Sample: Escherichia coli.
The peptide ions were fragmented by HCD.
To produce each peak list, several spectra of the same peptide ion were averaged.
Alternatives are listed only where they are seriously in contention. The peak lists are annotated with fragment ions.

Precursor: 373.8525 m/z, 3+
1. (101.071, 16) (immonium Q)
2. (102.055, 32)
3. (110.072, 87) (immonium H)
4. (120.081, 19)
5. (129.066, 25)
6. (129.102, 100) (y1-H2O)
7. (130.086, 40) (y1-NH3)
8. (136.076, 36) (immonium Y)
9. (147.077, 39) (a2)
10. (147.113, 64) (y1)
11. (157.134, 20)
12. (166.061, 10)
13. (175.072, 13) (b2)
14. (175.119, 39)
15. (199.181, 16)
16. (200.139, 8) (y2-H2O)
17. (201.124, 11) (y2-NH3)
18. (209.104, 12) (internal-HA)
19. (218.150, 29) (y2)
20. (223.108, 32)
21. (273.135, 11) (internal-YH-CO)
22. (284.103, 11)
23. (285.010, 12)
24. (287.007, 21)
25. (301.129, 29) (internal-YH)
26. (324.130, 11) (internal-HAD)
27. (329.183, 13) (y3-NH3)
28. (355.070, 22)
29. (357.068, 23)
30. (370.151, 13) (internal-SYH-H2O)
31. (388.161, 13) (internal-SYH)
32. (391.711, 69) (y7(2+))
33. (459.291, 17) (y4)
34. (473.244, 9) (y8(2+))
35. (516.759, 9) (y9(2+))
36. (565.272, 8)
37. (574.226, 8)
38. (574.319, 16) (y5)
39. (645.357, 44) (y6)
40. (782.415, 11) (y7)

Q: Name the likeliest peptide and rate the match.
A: {"SSYHADLQAK": 0.99}

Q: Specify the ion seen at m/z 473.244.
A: m/z: 473.244 | Ion: y8(2+) | Description: the last 8 residues (YHADLQAK), charge 2+

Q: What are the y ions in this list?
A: y1, y2, y4, y5, y6, y7, y8 and y9.